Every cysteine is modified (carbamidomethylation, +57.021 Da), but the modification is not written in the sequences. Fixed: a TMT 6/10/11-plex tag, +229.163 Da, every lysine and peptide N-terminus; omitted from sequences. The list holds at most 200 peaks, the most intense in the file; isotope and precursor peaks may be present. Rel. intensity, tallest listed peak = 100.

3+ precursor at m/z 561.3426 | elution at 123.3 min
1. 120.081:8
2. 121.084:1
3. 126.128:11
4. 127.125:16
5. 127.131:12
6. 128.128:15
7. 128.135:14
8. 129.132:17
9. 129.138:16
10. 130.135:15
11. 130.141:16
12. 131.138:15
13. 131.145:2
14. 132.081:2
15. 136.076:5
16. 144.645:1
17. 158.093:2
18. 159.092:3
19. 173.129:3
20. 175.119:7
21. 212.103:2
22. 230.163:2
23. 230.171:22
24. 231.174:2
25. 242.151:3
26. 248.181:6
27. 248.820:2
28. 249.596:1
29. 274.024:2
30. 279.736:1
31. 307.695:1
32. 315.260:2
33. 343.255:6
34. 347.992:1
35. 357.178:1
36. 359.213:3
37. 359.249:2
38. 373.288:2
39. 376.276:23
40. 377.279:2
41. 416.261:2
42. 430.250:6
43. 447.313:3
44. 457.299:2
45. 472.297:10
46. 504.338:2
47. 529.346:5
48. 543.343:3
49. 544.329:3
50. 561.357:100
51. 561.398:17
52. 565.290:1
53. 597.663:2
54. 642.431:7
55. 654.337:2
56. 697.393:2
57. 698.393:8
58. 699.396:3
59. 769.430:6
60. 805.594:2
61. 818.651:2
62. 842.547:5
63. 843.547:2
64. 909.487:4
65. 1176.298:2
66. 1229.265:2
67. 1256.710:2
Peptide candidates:
1) LEPEAASLLLQLR [almost certain]
PTMs: only the fixed ones; Chemical formula: C73[13C]4H133N18[15N]O22; Theoretical neutral mass: 1680.9977 Da; Bond coverage: 9 of 12; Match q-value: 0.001; Precursor neutral mass: 1681.006 Da
Peak labels:
230.171 → whole tag
129.132 → reporter ion
130.141 → reporter ion
129.138 → reporter ion
127.125 → reporter ion
128.128 → reporter ion
131.138 → reporter ion
130.135 → reporter ion
128.135 → reporter ion
127.131 → reporter ion
126.128 → reporter ion
472.297 → b2
698.393 → b4
642.431 → y5
175.119 → y1
343.255 → b1
769.430 → b5
529.346 → y4
842.547 → y7
909.487 → b7-18
699.396 → b4 isotope
416.261 → y3
457.299 → y8(2+)
158.093 → y1-17
231.174 → whole tag isotope
843.547 → y7 isotope
315.260 → a1
131.145 → reporter ion

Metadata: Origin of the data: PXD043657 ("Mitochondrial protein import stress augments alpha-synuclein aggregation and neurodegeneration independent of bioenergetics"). Sampled organism(s): Mus musculus. Sample conditions: material: spinal cord, Triton X-100 insoluble fraction; extract: 0.5% Triton X-100 insoluble fraction. Peptides were generated by digestion with trypsin. Instrument used: Orbitrap Fusion Lumos.